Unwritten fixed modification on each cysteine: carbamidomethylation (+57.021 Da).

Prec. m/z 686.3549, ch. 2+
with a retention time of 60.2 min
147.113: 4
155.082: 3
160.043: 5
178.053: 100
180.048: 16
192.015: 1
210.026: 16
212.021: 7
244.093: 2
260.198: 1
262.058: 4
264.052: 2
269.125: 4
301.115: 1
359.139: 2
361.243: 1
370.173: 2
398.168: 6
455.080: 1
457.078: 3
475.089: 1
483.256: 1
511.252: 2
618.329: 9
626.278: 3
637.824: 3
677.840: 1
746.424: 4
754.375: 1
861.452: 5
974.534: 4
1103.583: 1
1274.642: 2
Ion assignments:
147.113 → y1 +K
260.198 → y2 +I
361.243 → y3 +T
618.329 → y5 +PC
746.424 → y6 +K
861.452 → y7 +D
974.534 → y8 +I
1103.583 → y9 +E
1274.642 → y11 +GN
637.824 → y11++
155.082 → b2 +PG
269.125 → b3 +N
398.168 → b4 +E
511.252 → b5 +I
626.278 → b6 +D
754.375 → b7 +K
370.173 → a4
483.256 → a5
677.840 → p-NH3++
301.115 → internal GNE
359.139 → internal PCT
Best match: PGNEIDKPCTIK
Certainty: 0.99
Mods: only the fixed ones
Molecular formula: C58H98N16O20S
Calculated mass: 1370.6864 Da
Precursor error: +6.4 ppm
Share of listed intensity explained: 28%
Bonds covered: 10 of 11
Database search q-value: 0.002
Residues whose order the peaks leave open: P8-C9

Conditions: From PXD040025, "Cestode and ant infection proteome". Species sampled: Temnothorax nylanderi. The study asks how the cestode Anomotaenia brevis changes its ant intermediate host Temnothorax nylanderi, which lives longer and changes behaviour and colour when infected. Haemolymph proteomes of infected ants and uninfected ants were compared to find parasite-secreted proteins and shifts in host proteins. Proteolysis: trypsin. Spectra were acquired by HCD fragmentation; the instrument was Q Exactive HF.